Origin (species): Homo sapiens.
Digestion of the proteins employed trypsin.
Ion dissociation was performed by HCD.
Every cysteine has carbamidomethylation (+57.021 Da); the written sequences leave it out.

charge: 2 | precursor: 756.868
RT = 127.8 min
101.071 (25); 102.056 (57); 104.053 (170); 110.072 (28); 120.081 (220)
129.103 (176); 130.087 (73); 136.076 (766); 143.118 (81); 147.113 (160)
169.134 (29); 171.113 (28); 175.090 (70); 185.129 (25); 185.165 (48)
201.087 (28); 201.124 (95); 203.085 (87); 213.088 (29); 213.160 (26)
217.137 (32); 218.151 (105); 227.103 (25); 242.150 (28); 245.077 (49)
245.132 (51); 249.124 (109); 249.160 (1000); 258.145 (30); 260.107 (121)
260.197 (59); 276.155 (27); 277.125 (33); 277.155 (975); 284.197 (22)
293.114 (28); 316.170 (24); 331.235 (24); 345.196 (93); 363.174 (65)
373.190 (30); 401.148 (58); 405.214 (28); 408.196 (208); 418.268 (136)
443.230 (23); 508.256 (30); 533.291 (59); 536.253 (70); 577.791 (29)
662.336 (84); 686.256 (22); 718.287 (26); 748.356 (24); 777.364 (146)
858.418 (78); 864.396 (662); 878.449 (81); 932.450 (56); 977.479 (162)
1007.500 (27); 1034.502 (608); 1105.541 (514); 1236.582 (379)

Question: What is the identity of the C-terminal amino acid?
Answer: K, that is, lysine.

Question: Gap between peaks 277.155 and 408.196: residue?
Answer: Measured gap 131.041 versus residue mass 131.040: a match to methionine (M).

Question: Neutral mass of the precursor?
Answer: Evaluating 2 × (m/z − 1.00728) gives 1511.721 Da.

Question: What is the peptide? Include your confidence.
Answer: YLMAGISDEDSLAK, probability 99%

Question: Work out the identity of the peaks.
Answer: 102.06: imm. E; 104.05: imm. M; 129.10: y1-H2O; 130.09: y1-NH3; 136.08: imm. Y; 143.12: GI-CO internal; 147.11: y1; 171.11: GI internal; 175.09: MA-CO internal; 185.13: LA internal; 201.12: y2-NH3; 203.09: MA internal; 217.14: LM-CO internal; 218.15: y2; 242.15: AGI internal; 245.08: DE internal; 245.13: LM internal; 249.16: a2; 258.15: GIS internal; 260.11: MAG internal; 277.16: b2; 316.17: LMA internal; 331.24: y3; 373.19: LMAG internal; 408.20: b3; 418.27: y4; 508.26: a5; 533.29: y5; 536.25: b5; 662.34: y6; 748.36: precursor-NH3²⁺; 777.36: y7; 864.40: y8; 977.48: y9; 1034.50: y10; 1105.54: y11; 1236.58: y12

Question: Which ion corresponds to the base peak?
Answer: Ion: a2. m/z: 249.160. Corresponds to the first 2 residues (YL), charge 1+, minus CO.

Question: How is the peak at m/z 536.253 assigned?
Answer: The signal at m/z 536.253 corresponds to b5, namely the first 5 residues (YLMAG), charge 1+.

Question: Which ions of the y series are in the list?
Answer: y1, y2, y3, y4, y5, y6, y7, y8, y9, y10, y11 and y12.